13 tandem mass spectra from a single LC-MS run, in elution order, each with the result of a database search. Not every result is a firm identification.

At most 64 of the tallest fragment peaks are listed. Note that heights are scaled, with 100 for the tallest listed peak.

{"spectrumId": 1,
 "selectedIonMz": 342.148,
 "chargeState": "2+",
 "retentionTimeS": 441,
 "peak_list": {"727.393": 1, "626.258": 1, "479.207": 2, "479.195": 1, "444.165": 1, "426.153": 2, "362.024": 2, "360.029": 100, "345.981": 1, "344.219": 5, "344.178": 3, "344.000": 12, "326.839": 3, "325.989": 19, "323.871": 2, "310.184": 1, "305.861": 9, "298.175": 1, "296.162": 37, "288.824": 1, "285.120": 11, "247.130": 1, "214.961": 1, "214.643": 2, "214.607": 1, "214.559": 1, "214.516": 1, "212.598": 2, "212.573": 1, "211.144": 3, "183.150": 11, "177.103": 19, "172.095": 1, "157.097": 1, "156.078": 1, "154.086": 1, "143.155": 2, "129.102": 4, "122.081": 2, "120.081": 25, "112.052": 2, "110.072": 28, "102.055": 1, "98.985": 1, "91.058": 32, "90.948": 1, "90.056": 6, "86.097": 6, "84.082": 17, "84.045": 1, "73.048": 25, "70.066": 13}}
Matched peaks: -
Likeliest peptide: none found

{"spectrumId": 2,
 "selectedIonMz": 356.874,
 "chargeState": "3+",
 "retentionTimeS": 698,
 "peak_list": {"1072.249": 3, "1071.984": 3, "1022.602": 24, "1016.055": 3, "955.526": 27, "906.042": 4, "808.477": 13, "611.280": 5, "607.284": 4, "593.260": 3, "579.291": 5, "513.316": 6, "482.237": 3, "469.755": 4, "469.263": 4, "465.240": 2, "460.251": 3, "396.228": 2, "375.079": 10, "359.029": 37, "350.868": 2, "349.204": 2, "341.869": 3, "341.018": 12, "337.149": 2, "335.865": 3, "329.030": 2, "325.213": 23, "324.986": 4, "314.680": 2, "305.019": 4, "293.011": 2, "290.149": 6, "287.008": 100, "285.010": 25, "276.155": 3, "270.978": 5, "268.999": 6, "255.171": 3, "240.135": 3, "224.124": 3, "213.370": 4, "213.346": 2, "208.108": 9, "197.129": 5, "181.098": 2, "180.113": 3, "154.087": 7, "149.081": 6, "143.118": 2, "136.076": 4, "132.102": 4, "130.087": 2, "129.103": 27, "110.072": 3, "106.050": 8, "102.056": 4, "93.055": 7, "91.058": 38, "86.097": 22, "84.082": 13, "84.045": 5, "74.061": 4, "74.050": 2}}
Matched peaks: -
Likeliest peptide: not identified

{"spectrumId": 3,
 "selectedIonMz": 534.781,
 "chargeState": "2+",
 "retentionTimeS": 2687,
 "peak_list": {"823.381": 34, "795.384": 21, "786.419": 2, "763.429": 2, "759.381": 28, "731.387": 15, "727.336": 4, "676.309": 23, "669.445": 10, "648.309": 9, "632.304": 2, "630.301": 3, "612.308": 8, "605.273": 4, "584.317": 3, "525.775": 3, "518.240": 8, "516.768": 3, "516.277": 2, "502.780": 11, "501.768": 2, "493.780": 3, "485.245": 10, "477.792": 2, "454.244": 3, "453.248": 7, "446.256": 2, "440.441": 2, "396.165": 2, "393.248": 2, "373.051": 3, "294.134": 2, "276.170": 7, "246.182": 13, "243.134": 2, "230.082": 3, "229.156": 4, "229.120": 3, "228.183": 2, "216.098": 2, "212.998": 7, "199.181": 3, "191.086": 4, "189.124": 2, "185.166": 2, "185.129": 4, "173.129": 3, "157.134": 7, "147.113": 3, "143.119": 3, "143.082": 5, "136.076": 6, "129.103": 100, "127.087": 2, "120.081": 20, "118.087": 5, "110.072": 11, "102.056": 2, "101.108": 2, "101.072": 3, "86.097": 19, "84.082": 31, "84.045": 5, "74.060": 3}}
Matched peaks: 118.087 (y1 +V), 246.182 (y2 +K), 393.248 (y3 +F), 518.240 (b4), 605.273 (b5 +S), 676.309 (b6 +A), 823.381 (b7 +F), 229.156 (y2-NH3), 454.244 (b4-CH4SO), 294.134 (b5-H2O²⁺), 612.308 (b6-CH4SO), 759.381 (b7-CH4SO), 228.183 (a2), 795.384 (a7), 502.780 (precursor-CH4SO²⁺), 525.775 (precursor-H2O²⁺), 84.082 (imm. K-NH3), 101.108 (imm. K), 120.081 (imm. F)
Likeliest peptide: RVM[Oxidation]DSAFKV
Confidence: 90%

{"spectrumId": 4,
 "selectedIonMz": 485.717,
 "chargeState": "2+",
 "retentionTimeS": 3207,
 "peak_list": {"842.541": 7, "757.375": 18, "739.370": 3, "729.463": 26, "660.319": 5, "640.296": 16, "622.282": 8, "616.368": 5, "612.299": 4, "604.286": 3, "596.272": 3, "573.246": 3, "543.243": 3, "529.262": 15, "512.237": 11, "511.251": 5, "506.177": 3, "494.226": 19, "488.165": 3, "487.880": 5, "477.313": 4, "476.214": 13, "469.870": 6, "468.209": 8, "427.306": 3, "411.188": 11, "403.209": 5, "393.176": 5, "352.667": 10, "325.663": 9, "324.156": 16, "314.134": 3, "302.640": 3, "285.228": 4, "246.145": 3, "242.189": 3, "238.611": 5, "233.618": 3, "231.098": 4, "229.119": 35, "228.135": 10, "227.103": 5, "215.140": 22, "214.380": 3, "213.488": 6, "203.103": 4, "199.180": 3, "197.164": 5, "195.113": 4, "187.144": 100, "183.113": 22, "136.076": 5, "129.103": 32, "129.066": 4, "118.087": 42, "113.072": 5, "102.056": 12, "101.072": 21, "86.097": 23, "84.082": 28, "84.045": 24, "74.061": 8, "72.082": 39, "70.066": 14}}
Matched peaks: -
Likeliest peptide: no peptide assigned

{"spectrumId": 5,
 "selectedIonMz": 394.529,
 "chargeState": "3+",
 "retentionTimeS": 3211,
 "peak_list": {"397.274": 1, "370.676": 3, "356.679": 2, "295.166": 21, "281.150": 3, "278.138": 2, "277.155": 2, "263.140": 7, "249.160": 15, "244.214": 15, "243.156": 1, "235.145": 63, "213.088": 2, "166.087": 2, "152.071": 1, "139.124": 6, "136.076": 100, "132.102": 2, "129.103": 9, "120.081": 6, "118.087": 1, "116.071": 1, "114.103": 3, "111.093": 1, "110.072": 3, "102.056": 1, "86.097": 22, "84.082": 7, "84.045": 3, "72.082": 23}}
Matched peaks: -
Likeliest peptide: unknown

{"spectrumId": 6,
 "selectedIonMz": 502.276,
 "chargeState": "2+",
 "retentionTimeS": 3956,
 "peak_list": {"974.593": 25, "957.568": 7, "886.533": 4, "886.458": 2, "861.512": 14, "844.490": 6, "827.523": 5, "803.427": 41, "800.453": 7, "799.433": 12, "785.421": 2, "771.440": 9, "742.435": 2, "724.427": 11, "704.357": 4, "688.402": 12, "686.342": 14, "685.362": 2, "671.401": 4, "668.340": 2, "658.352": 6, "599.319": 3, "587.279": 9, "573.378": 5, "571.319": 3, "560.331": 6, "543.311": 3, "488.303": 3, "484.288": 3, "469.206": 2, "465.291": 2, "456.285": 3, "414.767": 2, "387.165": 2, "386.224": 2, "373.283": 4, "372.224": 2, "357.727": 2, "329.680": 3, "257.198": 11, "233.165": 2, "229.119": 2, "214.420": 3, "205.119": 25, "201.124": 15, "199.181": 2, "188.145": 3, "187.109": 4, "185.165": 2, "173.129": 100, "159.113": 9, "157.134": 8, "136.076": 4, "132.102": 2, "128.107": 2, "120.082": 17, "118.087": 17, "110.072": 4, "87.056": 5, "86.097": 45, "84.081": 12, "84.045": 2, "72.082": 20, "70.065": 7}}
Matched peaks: -
Likeliest peptide: no peptide assigned

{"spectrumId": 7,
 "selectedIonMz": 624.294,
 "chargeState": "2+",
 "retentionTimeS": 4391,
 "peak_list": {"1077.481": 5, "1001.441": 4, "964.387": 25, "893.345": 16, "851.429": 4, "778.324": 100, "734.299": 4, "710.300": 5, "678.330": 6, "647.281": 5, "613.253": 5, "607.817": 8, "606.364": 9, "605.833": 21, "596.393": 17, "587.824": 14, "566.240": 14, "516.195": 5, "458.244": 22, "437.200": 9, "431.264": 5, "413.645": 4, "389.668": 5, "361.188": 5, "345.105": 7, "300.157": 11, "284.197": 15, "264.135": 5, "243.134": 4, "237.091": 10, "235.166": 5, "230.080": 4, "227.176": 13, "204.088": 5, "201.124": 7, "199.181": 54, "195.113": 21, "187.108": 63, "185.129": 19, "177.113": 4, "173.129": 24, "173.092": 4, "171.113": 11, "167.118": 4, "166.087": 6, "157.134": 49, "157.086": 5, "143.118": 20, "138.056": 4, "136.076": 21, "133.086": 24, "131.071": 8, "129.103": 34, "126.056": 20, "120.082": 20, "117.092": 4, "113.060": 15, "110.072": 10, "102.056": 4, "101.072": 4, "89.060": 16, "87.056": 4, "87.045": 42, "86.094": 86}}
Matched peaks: 437.200 (y3 +MRM), 566.240 (y4 +E), 778.324 (y6 +PD), 389.668 (y6²⁺), 893.345 (y7 +D), 964.387 (y8 +A), 1077.481 (y9 +I), 171.113 (b2 +GL), 284.197 (b3 +I), 143.118 (a2), 300.157 (int IAD), 102.056 (imm. E)
Likeliest peptide: GLIADPDEMRM
Confidence: 95%

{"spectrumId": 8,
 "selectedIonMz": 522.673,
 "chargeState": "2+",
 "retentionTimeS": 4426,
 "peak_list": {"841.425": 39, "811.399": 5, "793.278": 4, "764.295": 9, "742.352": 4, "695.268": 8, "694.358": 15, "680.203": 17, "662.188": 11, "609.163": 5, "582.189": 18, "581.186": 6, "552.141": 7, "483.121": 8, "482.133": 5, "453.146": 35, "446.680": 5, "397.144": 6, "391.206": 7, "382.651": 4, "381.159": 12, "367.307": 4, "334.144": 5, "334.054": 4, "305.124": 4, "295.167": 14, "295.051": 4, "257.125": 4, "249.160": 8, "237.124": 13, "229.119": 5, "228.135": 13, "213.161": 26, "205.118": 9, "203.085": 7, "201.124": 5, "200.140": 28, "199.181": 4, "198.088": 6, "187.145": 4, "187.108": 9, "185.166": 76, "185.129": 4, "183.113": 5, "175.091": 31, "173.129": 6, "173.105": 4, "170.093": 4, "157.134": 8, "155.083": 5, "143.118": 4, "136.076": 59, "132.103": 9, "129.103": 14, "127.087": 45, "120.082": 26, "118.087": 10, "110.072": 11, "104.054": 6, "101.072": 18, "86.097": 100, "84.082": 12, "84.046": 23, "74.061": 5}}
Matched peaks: -
Likeliest peptide: no peptide assigned

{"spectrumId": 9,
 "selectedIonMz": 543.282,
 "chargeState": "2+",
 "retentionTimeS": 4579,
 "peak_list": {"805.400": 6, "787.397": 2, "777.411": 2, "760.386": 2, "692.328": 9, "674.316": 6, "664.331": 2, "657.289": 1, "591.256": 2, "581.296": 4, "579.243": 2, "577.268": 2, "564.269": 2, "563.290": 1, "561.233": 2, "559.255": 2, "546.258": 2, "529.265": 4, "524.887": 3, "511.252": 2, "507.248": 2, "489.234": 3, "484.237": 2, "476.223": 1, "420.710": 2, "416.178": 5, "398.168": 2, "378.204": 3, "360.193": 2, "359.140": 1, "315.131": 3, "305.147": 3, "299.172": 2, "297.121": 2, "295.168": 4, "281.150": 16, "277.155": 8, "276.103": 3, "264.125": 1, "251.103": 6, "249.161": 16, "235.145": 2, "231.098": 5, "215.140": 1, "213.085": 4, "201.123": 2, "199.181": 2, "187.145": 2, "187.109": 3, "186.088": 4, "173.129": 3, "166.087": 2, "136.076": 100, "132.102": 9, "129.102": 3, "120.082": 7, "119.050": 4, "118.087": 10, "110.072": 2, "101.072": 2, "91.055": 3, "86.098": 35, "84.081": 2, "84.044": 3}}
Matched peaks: 118.087 (y1 +V), 281.150 (y2 +Y), 277.155 (b2 +YI), 378.204 (b3 +T), 507.248 (b4 +E), 564.269 (b5 +G), 692.328 (b6 +Q), 360.193 (b3-H2O), 489.234 (b4-H2O), 546.258 (b5-H2O), 674.316 (b6-H2O), 787.397 (b7-H2O), 249.161 (a2), 664.331 (a6), 186.088 (int GQ), 187.145 (int IT-CO), 215.140 (int IT), 231.098 (int TE), 297.121 (int EGQ-H2O), 299.172 (int GQI), 315.131 (int EGQ), 416.178 (int TEGQ), 84.044 (imm. E-H2O), 86.098 (imm. L/I), 101.072 (imm. Q), 136.076 (imm. Y)
Likeliest peptide: YITEGQIYV
Confidence: 99%

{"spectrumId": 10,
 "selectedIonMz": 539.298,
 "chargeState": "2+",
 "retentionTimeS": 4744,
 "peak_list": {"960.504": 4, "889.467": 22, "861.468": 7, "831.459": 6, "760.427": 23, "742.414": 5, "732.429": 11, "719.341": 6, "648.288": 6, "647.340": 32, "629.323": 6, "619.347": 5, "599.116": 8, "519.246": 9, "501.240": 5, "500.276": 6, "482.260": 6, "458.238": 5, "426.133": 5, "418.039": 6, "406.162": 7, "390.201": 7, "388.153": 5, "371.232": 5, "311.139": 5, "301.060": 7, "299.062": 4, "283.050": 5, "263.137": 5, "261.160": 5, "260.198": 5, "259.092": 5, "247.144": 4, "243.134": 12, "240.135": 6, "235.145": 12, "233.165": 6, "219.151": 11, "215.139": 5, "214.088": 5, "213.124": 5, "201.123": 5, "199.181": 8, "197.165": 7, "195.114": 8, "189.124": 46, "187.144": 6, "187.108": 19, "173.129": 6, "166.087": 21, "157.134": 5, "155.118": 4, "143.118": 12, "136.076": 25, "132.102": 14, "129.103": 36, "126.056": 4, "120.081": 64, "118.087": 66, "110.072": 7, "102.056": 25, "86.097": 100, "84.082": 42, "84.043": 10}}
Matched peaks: 118.087 (y1 +V), 189.124 (y2 +A), 371.232 (b3 +KIE), 500.276 (b4 +E), 647.340 (b5 +F), 760.427 (b6 +L), 889.467 (b7 +E), 960.504 (b8 +A), 482.260 (b4-H2O), 629.323 (b5-H2O), 742.414 (b6-H2O), 619.347 (a5), 732.429 (a6), 215.139 (int IE-CO), 233.165 (int FL-CO), 243.134 (int IE), 259.092 (int EE), 261.160 (int FL), 388.153 (int EEF-H2O), 390.201 (int EFL), 406.162 (int EEF), 519.246 (int IEEF), 84.082 (imm. K-NH3), 86.097 (imm. L/I), 102.056 (imm. E), 120.081 (imm. F)
Likeliest peptide: KIEEFLEAV
Confidence: 95%

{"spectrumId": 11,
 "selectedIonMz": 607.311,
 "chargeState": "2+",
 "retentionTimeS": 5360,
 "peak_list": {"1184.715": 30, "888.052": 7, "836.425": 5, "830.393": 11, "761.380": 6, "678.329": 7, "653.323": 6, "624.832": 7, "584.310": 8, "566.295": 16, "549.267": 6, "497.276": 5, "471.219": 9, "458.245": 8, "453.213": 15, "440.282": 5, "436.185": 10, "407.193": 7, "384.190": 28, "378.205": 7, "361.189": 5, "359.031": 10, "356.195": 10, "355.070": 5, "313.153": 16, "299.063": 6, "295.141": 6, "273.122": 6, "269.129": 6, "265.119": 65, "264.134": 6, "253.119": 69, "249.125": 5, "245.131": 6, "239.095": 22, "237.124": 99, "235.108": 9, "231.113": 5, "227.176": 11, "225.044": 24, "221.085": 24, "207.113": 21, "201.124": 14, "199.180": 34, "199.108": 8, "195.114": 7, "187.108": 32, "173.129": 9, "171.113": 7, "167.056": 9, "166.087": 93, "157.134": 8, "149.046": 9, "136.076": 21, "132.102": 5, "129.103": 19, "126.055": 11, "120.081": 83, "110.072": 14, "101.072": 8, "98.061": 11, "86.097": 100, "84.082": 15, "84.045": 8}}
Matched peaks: 166.087 (y1 +F), 253.119 (y2 +S), 836.425 (y8), 265.119 (b2 +TY), 378.205 (b3 +L), 761.380 (b7), 235.108 (y2-H2O), 237.124 (a2), 171.113 (int PT-CO), 173.129 (int SL-CO), 199.108 (int PT), 201.124 (int SL), 273.122 (int NAS), 295.141 (int PTN-H2O), 313.153 (int PTN), 384.190 (int PTNA), 471.219 (int PTNAS), 86.097 (imm. L/I), 120.081 (imm. F), 136.076 (imm. Y)
Likeliest peptide: TYLPTNASLSF
Confidence: 85%

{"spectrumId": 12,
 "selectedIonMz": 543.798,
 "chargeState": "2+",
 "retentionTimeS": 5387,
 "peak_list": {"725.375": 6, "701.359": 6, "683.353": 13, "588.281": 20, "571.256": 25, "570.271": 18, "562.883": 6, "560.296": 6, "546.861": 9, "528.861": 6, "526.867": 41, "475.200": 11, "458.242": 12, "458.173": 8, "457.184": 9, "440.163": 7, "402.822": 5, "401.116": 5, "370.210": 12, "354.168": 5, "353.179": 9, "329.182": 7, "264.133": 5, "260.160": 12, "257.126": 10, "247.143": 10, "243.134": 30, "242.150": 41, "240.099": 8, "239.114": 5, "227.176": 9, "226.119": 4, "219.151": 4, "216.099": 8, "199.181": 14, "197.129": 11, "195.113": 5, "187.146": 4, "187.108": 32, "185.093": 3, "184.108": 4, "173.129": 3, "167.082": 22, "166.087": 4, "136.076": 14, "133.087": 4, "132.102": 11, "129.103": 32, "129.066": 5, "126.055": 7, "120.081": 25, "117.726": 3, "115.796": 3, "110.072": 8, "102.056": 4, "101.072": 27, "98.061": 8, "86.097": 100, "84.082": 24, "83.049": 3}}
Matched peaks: -
Likeliest peptide: unassigned

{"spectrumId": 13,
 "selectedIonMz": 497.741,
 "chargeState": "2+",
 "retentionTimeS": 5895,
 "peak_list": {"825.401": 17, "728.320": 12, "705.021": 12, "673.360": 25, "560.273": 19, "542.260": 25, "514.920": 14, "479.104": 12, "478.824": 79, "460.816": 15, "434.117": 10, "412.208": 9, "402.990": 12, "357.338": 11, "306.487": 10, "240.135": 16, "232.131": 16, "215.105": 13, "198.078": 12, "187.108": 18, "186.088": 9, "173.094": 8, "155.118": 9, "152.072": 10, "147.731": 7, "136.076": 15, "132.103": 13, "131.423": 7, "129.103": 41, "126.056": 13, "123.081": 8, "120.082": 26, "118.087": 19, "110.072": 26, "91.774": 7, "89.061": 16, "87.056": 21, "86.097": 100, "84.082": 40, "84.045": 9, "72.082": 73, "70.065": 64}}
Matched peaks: -
Likeliest peptide: none found

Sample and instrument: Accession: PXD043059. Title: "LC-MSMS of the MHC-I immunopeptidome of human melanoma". The sample under study is from Homo sapiens. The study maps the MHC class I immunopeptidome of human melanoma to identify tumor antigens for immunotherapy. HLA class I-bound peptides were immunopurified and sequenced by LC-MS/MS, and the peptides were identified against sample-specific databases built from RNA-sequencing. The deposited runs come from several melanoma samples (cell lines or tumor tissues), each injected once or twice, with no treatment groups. Recorded for this sample: extract: MHC class I immunoprecipitated peptides. Protease treatment was omitted before the peptides were measured. For these measurements the instrument was orbitrap.